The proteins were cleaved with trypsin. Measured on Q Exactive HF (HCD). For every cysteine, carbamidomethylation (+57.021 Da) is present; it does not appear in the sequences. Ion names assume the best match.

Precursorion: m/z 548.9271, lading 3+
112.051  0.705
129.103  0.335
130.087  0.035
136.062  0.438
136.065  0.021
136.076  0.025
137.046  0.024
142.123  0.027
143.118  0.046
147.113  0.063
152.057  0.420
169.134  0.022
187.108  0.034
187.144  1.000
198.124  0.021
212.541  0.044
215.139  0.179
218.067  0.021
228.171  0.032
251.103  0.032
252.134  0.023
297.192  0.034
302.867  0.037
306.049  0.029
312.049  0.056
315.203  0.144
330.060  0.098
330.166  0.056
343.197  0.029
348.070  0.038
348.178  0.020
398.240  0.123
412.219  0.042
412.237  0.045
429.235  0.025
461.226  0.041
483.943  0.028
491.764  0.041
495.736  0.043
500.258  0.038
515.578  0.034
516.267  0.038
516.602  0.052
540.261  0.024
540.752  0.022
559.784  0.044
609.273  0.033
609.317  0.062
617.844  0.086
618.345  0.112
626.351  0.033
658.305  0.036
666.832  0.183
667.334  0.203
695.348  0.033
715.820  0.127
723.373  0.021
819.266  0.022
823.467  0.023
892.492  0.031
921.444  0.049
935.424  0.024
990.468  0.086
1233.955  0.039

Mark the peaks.
147.113 (y1 +K), 315.203 (y3 +PA), 695.348 (y6 +AKT[Phospho]), 348.178 (y6^2), 921.444 (y8 +PE), 461.226 (y8^2), 658.305 (y11^2 +VKS[Phospho]), 715.820 (y12^2 +D), 215.139 (b2 +TL), 330.166 (b3 +D), 429.235 (b4 +V), 129.103 (y1-18), 130.087 (y1-17), 297.192 (y3-18), 398.240 (y4-98), 823.467 (y8-98), 412.237 (y8-98^2), 990.468 (y9-98), 495.736 (y9-98^2), 559.784 (y10-98^2), 609.317 (y11-98^2), 666.832 (y12-98^2), 723.373 (y13-98^2), 626.351 (b6-98), 187.144 (a2), 516.267 (p-98^3), 228.171 (VK internal), 343.197 (DVK internal), 516.602 (p-98^3 M+1), 667.334 (y12-98^2 M+1)

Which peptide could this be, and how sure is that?
* TLDVKS[Phospho]PEAKT[Phospho]PAK 99%

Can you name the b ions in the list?
b2, b3 and b4.